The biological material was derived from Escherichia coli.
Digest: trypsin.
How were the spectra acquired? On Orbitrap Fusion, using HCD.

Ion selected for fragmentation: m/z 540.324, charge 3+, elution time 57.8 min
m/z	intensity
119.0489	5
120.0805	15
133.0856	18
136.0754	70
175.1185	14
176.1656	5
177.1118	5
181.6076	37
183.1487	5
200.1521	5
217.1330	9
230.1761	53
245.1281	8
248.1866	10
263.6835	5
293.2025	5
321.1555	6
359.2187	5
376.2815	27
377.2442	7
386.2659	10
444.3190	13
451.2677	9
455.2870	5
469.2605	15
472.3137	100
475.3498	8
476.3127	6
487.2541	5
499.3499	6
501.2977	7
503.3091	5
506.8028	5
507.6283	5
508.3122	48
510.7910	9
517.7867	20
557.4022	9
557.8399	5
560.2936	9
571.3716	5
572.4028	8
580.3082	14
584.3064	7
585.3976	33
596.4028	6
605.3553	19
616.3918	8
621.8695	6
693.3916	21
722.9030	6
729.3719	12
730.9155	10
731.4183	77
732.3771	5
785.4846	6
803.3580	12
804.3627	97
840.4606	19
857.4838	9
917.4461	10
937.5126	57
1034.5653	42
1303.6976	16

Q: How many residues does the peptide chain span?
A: Peptide length = 11 residues.

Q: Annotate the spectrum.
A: {"175.1185": "y1", "451.2677": "y3", "580.3082": "y4", "693.3916": "y5", "840.4606": "y6", "937.5126": "y7", "469.2605": "y7++", "1034.5653": "y8", "517.7867": "y8++", "585.3976": "b3", "293.2025": "b3++", "321.1555": "y2-NH3", "557.4022": "a3", "217.1330": "internal-PF-CO", "245.1281": "internal-PF", "487.2541": "internal-PFIE", "584.3064": "internal-PPFIE", "120.0805": "Imm-F", "136.0754": "Imm-Y"}

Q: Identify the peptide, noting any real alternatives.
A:
  NK(tmt)LPPFIEIYR, 99%

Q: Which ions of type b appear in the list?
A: b3.